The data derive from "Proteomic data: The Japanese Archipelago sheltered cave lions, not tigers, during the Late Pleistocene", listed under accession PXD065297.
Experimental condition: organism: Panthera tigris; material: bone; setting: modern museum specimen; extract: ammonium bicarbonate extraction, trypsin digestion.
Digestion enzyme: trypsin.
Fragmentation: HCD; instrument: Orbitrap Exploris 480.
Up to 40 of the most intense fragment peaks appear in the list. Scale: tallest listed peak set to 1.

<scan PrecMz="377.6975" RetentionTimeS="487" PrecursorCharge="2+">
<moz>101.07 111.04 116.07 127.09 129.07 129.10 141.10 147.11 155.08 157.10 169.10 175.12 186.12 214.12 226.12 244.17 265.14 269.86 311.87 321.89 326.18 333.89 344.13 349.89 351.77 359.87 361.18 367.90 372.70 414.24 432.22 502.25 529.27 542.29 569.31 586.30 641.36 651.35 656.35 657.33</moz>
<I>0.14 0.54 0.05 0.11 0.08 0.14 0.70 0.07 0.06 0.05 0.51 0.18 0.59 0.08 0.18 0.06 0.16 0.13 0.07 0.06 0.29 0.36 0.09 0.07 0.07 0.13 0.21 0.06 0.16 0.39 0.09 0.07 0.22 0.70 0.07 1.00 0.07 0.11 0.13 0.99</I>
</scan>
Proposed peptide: PAGPAGER - 0.99
Modifications: none
Elemental formula: C31H51N11O11
Monoisotopic mass: 753.3770 Da
Matched intensity: 50%
Bonds covered: 6 of 7
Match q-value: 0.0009
Observed mass: 753.380 Da
Residues whose order the peaks leave open: G6-E7
Peak assignments: y1 = 175.12, y3 = 361.18, y4 = 432.22, y5 = 529.27, y5^2 = 265.14, y6 = 586.30, y7 = 657.33, b2 = 169.10, b3 = 226.12, a2 = 141.10, AG-CO internal = 101.07, GP-CO internal = 127.09, AG internal = 129.07, GP internal = 155.08